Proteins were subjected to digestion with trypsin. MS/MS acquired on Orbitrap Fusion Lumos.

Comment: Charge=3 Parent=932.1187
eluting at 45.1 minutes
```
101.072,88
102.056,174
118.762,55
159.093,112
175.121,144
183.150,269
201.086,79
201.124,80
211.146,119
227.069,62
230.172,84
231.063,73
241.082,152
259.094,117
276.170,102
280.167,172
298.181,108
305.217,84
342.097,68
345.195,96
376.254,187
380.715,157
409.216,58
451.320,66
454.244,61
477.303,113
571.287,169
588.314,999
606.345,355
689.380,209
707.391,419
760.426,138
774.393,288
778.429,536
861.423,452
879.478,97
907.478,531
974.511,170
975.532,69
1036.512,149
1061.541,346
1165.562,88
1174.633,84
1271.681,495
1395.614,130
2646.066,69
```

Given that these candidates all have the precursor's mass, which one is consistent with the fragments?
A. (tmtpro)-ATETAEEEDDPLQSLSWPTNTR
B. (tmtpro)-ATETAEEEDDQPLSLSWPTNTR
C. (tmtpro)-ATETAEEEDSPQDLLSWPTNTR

Answer B: (tmtpro)-ATETAEEEDDQPLSLSWPTNTR. Ion types: b and y; matched: 16 for A, 18 for B and 14 for C.

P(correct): 99%
Identified fragments: 588.314 y5; 778.429 b5; 907.478 b6; 1271.681 y11; 861.423 y7; 707.391 b4; 606.345 b3; 1061.541 y9; 774.393 y6; 183.150 internal PL-CO; 689.380 b4-H2O; 376.254 b1; 102.056 Imm-E; 974.511 y8; 571.287 y5-NH3; 241.082 internal EE-H2O; 1036.512 b7; 175.121 y1; 760.426 b5-H2O; 1395.614 b10; 211.146 internal PL; 259.094 internal EE; 477.303 b2; 159.093 Imm-W; 276.170 y2; 879.478 a6; 1165.562 b8; 101.072 Imm-Q; 1174.633 y10; 305.217 cleaved tag; 201.124 internal LS; 201.086 internal AE; 231.063 internal DD